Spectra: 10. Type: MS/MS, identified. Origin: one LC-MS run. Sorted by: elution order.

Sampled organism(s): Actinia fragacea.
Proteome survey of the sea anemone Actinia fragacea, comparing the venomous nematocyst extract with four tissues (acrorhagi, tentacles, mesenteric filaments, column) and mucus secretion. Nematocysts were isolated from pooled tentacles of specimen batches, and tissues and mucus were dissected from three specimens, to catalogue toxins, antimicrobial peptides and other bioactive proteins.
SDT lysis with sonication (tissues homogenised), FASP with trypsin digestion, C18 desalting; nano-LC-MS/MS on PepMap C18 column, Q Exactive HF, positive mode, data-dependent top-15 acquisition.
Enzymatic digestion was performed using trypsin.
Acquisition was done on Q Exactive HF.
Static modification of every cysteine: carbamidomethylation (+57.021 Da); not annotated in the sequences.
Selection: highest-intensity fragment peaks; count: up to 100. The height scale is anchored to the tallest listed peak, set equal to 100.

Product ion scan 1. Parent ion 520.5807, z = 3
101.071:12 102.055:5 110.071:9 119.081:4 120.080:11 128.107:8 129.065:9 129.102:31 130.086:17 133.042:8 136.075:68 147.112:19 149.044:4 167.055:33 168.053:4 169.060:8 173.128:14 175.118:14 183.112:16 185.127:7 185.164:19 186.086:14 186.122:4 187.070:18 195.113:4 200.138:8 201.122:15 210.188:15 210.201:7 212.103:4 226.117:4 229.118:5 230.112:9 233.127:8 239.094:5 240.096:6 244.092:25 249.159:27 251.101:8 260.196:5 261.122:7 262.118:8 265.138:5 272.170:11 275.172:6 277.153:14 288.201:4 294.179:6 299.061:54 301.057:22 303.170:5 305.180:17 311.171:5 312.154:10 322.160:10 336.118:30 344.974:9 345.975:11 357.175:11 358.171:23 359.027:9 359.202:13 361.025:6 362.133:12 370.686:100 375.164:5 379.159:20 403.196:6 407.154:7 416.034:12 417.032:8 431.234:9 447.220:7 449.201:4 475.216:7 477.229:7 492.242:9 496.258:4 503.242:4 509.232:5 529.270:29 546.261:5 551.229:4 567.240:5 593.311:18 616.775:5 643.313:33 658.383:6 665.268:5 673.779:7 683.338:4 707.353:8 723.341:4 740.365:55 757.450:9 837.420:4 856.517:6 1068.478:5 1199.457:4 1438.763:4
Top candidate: VTQVDYM(ox)NPHSPR (confident)
Monoisotopic mass: 1558.7198 Da
Share of listed intensity explained: 19%
Order not shown by the fragments: V1-T2, Q3-D5, Y6-M7
Matched peaks: 136.075 = Y immonium; 593.311 = y5; 183.112 = b2-H2O; 201.122 = b2; 175.118 = y1; 173.128 = a2; 359.202 = y3; 101.071 = Q immonium; 272.170 = y2; 312.154 = b3-NH3; 110.071 = H immonium; 707.353 = y6; 477.229 = y8-CH4SO 2+; 311.171 = b3-H2O; 509.232 = y8 2+; 1068.478 = y9-CH4SO; 496.258 = y4

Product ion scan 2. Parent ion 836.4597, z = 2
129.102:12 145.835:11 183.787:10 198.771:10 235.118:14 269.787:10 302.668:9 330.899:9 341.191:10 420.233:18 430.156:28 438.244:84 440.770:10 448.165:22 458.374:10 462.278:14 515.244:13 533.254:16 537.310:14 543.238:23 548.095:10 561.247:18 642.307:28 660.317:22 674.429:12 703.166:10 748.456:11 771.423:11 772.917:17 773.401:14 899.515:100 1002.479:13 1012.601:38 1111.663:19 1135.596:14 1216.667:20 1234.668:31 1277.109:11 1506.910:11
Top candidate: SGTSDIVLPHKVPHGK (fairly confident)
Monoisotopic mass: 1670.9104 Da
Share of listed intensity explained: 74%
Order not shown by the fragments: S1-D5, P9-K11, H14-K16
Matched peaks: 899.515 = y8; 438.244 = y4; 1012.601 = y9; 1234.668 = b12; 430.156 = b5-H2O; 642.307 = b7-H2O; 543.238 = b6-H2O; 660.317 = b7; 448.165 = b5; 1216.667 = b12-H2O; 1111.663 = y10; 420.233 = y4-H2O; 561.247 = b6; 533.254 = a6; 235.118 = internal PH; 462.278 = internal PHKV; 1135.596 = b11; 537.310 = y5; 773.401 = b8; 129.102 = y1-H2O; 341.191 = y3

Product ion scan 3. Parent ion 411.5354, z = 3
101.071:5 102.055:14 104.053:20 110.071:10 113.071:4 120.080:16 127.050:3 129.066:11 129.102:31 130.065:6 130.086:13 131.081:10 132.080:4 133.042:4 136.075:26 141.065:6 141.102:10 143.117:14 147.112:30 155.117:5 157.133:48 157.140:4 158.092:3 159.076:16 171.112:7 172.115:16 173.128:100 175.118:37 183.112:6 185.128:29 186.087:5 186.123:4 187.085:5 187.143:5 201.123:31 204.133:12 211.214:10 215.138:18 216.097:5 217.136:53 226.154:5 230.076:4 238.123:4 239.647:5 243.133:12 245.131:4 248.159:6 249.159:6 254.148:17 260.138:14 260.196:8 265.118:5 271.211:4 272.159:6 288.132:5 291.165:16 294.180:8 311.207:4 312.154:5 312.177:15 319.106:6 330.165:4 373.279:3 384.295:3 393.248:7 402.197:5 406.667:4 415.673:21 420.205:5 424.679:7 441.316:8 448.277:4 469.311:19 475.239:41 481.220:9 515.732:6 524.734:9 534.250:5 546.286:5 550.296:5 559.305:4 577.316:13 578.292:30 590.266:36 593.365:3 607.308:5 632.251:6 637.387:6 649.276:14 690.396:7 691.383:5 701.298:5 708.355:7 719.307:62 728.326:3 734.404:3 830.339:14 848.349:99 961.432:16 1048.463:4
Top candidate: IASLEEDYHR (confident)
Monoisotopic mass: 1231.5833 Da
Share of listed intensity explained: 41%
Order not shown by the fragments: I1-A2
Matched peaks: 848.349 = y6; 719.307 = y5; 157.133 = a2; 475.239 = y3; 175.118 = y1; 590.266 = y4; 185.128 = b2; 136.075 = Y immonium; 415.673 = y6-H2O 2+; 254.148 = b3-H2O; 961.432 = y7; 312.177 = y2; 830.339 = y6-H2O; 102.055 = E immonium; 110.071 = H immonium; 524.734 = y8 2+; 481.220 = y7 2+; 424.679 = y6 2+; 515.732 = y8-H2O 2+; 272.159 = b3; 312.154 = internal SLE-H2O; 701.298 = y5-H2O; 1048.463 = y8; 330.165 = internal SLE; 238.123 = y3 2+; 158.092 = y1-NH3
Apparently also in the isolation window: KIAVGIDNESGK/3 at m/z 410.90, with 147.112 = y1; 204.133 = y2; 291.165 = y3; 420.205 = y4; 469.311 = b5; 534.250 = y5; 649.276 = y6

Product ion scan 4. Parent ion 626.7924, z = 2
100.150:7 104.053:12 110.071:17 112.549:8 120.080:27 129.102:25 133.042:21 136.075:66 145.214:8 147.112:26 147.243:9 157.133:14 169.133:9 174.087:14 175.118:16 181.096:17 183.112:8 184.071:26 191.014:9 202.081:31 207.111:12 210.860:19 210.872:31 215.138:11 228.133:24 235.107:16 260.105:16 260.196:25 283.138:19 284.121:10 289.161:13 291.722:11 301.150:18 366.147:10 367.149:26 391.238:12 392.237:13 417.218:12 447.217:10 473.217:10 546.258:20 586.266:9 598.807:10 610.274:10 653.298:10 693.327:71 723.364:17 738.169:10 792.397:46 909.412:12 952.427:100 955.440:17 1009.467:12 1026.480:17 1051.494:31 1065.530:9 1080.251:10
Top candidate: NSVCVFEQNR (confident)
Monoisotopic mass: 1251.5666 Da
Share of listed intensity explained: 45%
Order not shown by the fragments: N1-S2
Matched peaks: 952.427 = y7; 693.327 = y5; 792.397 = y6; 202.081 = b2; 1051.494 = y8; 120.080 = F immonium; 184.071 = b2-H2O; 133.042 = C(cam) immonium; 546.258 = y4; 283.138 = b3-H2O; 301.150 = b3; 260.105 = internal VC; 175.118 = y1; 174.087 = a2; 289.161 = y2; 417.218 = y3; 284.121 = b3-NH3

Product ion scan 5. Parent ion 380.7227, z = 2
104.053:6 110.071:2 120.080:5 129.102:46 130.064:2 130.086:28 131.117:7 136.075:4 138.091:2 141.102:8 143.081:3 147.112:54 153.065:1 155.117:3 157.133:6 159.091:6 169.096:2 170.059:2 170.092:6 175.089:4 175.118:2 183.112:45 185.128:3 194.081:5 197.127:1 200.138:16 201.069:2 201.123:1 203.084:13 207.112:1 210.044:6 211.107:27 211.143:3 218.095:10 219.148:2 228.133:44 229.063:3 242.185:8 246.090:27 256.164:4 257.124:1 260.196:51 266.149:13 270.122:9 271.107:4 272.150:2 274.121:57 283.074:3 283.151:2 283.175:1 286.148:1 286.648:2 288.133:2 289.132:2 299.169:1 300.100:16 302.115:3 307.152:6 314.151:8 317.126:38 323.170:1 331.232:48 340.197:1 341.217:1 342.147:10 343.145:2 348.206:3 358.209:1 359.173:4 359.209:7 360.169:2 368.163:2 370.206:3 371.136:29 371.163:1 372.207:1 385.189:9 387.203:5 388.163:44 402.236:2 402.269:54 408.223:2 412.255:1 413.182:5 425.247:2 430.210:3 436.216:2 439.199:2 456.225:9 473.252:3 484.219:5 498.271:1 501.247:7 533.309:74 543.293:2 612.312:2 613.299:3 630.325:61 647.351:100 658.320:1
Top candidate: LNMAALK (confident)
Monoisotopic mass: 759.4313 Da
Share of listed intensity explained: 75%
Order not shown by the fragments: none
Matched peaks: 647.351 = y6; 533.309 = y5; 630.325 = y6-NH3; 274.121 = internal MAA; 147.112 = y1; 402.269 = y4; 260.196 = y2; 331.232 = y3; 129.102 = y1-H2O; 228.133 = b2; 388.163 = internal NMAA; 317.126 = internal NMA; 130.086 = y1-NH3; 246.090 = internal NM; 211.107 = b2-NH3; 200.138 = a2; 203.084 = internal MA; 342.147 = b3-NH3; 218.095 = internal NM-CO; 242.185 = y2-H2O; 501.247 = b5; 157.133 = internal AL-CO; 104.053 = M immonium; 484.219 = b5-NH3; 387.203 = internal MAAL; 413.182 = b4-NH3; 175.089 = internal MA-CO; 359.173 = b3; 256.164 = internal AAL; 430.210 = b4; 143.081 = internal AA; 473.252 = a5; 185.128 = internal AL; 372.207 = prec-NH3 2+

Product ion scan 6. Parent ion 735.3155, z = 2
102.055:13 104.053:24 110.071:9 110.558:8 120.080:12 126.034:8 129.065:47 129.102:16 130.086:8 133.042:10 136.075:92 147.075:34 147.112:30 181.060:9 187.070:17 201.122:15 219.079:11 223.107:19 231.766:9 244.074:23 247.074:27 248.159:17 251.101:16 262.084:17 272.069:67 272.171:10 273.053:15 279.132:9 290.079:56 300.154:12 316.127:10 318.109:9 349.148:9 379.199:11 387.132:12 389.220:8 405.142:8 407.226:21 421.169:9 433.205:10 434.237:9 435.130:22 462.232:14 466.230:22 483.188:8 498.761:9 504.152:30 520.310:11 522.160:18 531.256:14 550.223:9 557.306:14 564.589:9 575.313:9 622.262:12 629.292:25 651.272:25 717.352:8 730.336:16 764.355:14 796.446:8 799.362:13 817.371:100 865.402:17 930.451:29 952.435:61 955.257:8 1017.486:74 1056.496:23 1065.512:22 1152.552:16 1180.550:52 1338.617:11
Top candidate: ECYSLSTYSMTK (confident)
Monoisotopic mass: 1468.6214 Da
Share of listed intensity explained: 54%
Order not shown by the fragments: E1-C2
Matched peaks: 817.371 = y7; 136.075 = Y immonium; 1017.486 = y9; 272.069 = b2-H2O; 290.079 = b2; 1180.550 = y10; 147.112 = y1; 930.451 = y8; 629.292 = y5; 104.053 = M immonium; 435.130 = b3-H2O; 466.230 = y4; 223.107 = internal YS-CO; 522.160 = b4-H2O; 248.159 = y2; 262.084 = a2; 251.101 = internal YS; 730.336 = y6; 129.102 = y1-H2O; 201.122 = internal SL; 799.362 = y7-H2O; 102.055 = a1; 219.079 = internal SM; 379.199 = y3; 133.042 = C(cam) immonium; 483.188 = internal TYSM; 130.086 = y1-NH3

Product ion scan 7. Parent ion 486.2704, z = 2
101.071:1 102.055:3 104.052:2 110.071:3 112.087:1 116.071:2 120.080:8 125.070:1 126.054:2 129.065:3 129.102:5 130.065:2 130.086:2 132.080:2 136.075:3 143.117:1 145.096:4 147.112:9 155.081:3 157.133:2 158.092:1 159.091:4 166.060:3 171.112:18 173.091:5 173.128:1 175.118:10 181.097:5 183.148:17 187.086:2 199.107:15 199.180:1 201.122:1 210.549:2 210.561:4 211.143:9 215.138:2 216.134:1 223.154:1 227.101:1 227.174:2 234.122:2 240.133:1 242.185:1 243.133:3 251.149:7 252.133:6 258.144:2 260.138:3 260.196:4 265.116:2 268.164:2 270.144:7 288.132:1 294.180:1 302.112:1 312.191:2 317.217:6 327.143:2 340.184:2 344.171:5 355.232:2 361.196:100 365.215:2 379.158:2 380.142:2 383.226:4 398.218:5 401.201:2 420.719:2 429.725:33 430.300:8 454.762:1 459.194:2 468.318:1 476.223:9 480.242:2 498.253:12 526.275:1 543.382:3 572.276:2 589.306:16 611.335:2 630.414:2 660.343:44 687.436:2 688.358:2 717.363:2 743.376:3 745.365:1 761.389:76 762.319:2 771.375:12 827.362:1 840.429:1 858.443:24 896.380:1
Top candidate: LPTALDWR (confident)
Monoisotopic mass: 970.5236 Da
Share of listed intensity explained: 74%
Order not shown by the fragments: none
Matched peaks: 361.196 = y2; 761.389 = y6; 660.343 = y5; 429.725 = y7 2+; 858.443 = y7; 171.112 = internal PT-CO; 183.148 = a2; 589.306 = y4; 199.107 = internal PT; 498.253 = internal PTALD; 175.118 = y1; 476.223 = y3; 211.143 = b2; 270.144 = internal PTA; 252.133 = internal PTA-H2O; 181.097 = internal PT-H2O; 344.171 = y2-NH3; 173.091 = internal TA; 159.091 = W immonium; 383.226 = b4; 145.096 = internal TA-CO; 743.376 = y6-H2O; 155.081 = internal TA-H2O; 420.719 = y7-H2O 2+; 355.232 = a4; 459.194 = y3-NH3; 611.335 = b6; 312.191 = b3; 401.201 = internal TALD; 572.276 = y4-NH3; 365.215 = b4-H2O; 302.112 = internal DW; 840.429 = y7-H2O; 294.180 = b3-H2O; 112.087 = R-NH3 immonium; 158.092 = y1-NH3

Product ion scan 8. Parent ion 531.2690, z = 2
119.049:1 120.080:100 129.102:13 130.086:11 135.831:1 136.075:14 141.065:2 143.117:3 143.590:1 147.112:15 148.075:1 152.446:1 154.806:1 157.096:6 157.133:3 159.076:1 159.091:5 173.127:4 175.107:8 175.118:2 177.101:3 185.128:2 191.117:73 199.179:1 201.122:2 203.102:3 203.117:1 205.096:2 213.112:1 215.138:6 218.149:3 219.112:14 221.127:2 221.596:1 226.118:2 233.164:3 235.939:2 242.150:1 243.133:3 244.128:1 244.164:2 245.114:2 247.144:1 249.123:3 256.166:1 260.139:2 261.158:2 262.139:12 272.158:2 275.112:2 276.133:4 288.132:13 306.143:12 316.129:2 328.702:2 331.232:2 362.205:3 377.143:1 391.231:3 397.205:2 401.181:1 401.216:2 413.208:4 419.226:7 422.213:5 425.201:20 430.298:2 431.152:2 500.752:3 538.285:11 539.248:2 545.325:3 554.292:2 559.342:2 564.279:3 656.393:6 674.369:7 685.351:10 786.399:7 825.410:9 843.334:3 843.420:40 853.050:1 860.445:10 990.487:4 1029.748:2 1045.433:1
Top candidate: AFGTFLYDK (confident)
Monoisotopic mass: 1060.5229 Da
Share of listed intensity explained: 75%
Order not shown by the fragments: none
Matched peaks: 120.080 = F immonium; 191.117 = a2; 843.420 = y7; 425.201 = y3; 147.112 = y1; 136.075 = Y immonium; 219.112 = b2; 129.102 = y1-H2O; 288.132 = internal FGT-H2O; 306.143 = internal FGT; 262.139 = y2; 130.086 = y1-NH3; 538.285 = y4; 685.351 = y5; 825.410 = y7-H2O; 786.399 = y6; 419.226 = internal GTFL; 422.213 = y7 2+; 276.133 = b3; 990.487 = y8; 413.208 = y7-H2O 2+; 233.164 = internal FL-CO; 177.101 = internal FG-CO; 362.205 = internal TFL; 249.123 = internal TF; 205.096 = internal FG; 261.158 = internal FL; 221.127 = internal TF-CO; 539.248 = internal FLYD; 245.114 = y2-NH3; 141.065 = internal GT-H2O; 244.128 = y2-H2O; 159.076 = internal GT

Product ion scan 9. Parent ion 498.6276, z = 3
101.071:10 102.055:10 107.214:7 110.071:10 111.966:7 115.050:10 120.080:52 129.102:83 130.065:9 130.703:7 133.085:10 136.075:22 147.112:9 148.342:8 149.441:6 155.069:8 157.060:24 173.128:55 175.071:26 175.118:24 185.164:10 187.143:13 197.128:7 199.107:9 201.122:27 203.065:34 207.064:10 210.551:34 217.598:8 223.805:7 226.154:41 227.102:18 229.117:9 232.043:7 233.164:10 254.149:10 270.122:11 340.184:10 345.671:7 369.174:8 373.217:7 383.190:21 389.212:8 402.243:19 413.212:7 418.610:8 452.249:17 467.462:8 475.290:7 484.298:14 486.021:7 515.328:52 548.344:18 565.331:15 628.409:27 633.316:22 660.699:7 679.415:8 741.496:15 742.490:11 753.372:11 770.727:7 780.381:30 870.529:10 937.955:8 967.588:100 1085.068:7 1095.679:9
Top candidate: SDVPKPEILLNLR (confident)
Monoisotopic mass: 1492.8613 Da
Share of listed intensity explained: 36%
Order not shown by the fragments: S1-D2, V3-P4, N11-L12
Matched peaks: 967.588 = y8; 515.328 = y4; 203.065 = b2; 628.409 = y5; 175.071 = a2; 175.118 = y1; 402.243 = y3; 548.344 = y9 2+; 452.249 = internal PKPE; 565.331 = internal PKPEI; 741.496 = y6; 484.298 = y8 2+; 753.372 = b7; 102.055 = E immonium; 340.184 = internal PEI; 870.529 = y7; 1095.679 = y9; 475.290 = y8-H2O 2+

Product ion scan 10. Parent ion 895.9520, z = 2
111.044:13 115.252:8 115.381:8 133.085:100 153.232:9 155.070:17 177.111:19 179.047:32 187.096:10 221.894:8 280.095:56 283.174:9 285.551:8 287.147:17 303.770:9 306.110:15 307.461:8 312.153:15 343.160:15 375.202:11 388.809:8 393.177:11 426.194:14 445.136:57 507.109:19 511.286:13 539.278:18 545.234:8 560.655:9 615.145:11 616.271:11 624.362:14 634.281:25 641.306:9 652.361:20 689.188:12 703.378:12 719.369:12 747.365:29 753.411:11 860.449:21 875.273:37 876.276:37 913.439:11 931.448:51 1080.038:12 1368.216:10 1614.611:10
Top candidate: ASM(ox)ISGALLPVDGGLLTC (fairly confident)
Monoisotopic mass: 1789.8954 Da
Share of listed intensity explained: 38%
Order not shown by the fragments: A1-M3, I4-A7, P10-L15
Matched peaks: 280.095 = y2; 931.448 = y9; 179.047 = y1; 747.365 = b8; 634.281 = b7; 860.449 = b9; 539.278 = internal PVDGGL; 343.160 = internal DGGL; 306.110 = b3; 312.153 = internal PVD; 426.194 = internal PVDGG; 719.369 = a8; 616.271 = b7-H2O; 393.177 = y3; 913.439 = y9-H2O; 545.234 = b6-H2O